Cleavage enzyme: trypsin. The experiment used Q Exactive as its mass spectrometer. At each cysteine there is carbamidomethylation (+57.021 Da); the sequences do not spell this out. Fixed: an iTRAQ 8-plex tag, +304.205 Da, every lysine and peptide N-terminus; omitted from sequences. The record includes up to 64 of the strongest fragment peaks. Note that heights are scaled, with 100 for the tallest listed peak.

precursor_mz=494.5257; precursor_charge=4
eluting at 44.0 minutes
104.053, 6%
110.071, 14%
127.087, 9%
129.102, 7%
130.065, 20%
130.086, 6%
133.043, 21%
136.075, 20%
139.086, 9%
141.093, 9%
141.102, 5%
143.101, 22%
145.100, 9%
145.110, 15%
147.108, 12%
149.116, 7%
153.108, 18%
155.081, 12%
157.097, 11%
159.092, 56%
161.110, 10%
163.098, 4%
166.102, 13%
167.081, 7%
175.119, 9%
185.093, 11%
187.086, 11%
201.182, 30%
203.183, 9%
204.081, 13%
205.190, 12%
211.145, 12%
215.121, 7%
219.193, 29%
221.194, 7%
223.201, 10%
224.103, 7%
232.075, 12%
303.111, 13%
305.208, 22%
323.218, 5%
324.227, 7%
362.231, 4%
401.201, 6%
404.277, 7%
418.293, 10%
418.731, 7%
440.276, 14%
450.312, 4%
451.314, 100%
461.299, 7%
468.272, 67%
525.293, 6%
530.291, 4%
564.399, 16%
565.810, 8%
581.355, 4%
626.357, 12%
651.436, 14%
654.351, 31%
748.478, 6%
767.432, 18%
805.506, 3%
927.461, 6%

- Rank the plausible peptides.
  YWLCAATGPSIK - 99%

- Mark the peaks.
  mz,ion
451.314,y1
468.272,b1
159.092,immonium W
654.351,b2
305.208,intact tag
133.043,immonium C(cam)
136.075,immonium Y
767.432,b3
564.399,y2
651.436,y3
440.276,a1
303.111,int. CAA
155.081,int. GP
232.075,int. CA
626.357,a2
127.087,int. GP-28
748.478,y4
927.461,b4
805.506,y5

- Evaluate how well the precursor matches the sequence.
  That is an error of -6.1 ppm, since the calculated m/z is 494.5287.